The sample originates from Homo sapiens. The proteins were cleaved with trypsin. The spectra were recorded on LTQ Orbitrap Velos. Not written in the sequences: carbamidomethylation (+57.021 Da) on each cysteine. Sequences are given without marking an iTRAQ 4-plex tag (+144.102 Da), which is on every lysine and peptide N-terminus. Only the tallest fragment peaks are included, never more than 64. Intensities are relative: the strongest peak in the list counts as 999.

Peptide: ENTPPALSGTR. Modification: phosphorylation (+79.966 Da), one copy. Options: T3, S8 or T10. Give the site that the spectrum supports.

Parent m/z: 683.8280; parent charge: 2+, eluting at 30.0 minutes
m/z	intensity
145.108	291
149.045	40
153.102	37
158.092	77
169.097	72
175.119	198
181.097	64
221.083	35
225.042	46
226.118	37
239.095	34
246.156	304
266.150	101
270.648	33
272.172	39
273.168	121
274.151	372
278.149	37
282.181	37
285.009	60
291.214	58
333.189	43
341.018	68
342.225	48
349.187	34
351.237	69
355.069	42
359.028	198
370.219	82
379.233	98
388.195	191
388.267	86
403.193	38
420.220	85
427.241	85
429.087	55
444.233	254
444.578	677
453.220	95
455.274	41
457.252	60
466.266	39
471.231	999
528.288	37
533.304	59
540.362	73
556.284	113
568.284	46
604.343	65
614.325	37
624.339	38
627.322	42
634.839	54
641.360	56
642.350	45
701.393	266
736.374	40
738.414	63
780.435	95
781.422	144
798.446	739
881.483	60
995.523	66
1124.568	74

Modified at T3: ENT(ph)PPALSGTR. The evidence from y4 at 420.220, y7 at 701.393 and y8 at 798.446 fits T3 and not S8. It is T3, and not T10, that fits y4 at 420.220, y7 at 701.393 and y8 at 798.446.

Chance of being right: 99%
Identified fragments: 471.231: b3-H3PO4, 798.446: y8, 274.151: b1, 246.156: a1, 145.108: intact tag, 701.393: y7, 175.119: y1, 388.195: b2, 781.422: y8-NH3, 266.150: int PPA, 379.233: int PPAL, 780.435: y8-H2O, 420.220: y4, 158.092: y1-NH3, 169.097: int PA, 995.523: y10-H3PO4, 604.343: y6, 881.483: y9-H3PO4, 533.304: y5, 634.839: prec-H3PO4 2+, 568.284: b4-H3PO4, 333.189: y3, 736.374: b6-H3PO4, 466.266: int PPALS, 403.193: y4-NH3, 282.181: int PAL